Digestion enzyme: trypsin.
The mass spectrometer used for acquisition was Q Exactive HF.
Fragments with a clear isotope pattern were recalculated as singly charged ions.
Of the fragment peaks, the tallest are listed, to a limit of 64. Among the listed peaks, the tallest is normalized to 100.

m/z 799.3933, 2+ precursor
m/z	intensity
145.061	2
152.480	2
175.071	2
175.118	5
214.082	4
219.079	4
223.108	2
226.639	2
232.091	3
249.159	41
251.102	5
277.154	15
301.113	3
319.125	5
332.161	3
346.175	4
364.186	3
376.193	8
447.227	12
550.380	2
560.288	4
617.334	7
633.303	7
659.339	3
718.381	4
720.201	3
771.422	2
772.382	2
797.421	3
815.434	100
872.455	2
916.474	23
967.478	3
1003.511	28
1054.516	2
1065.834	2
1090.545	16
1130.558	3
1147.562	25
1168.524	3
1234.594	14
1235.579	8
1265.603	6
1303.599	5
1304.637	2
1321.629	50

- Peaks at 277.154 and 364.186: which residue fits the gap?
  The interval measures 87.032 and matches serine (S), residue mass 87.032.

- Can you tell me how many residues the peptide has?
  Its length is 17 residues.

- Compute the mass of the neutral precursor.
  1596.772 Da, calculated as (m/z − 1.00728) × 2.

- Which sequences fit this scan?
  LYSSGSSTPTGLAGGSR
Certainty: 99%
Not ruled out: none

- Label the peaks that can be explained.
  175.118,y1
376.193,y4
447.227,y5
617.334,y7
718.381,y8
815.434,y9
916.474,y10
1003.511,y11
1090.545,y12
1147.562,y13
1234.594,y14
1321.629,y15
277.154,b2
364.186,b3
797.421,y9-H2O
346.175,b3-H2O
249.159,a2
145.061,int(SG)
175.071,int(SS)
214.082,int(SSG-H2O)
223.108,int(YS-CO)
232.091,int(SSG)
251.102,int(YS)
319.125,int(SSGS)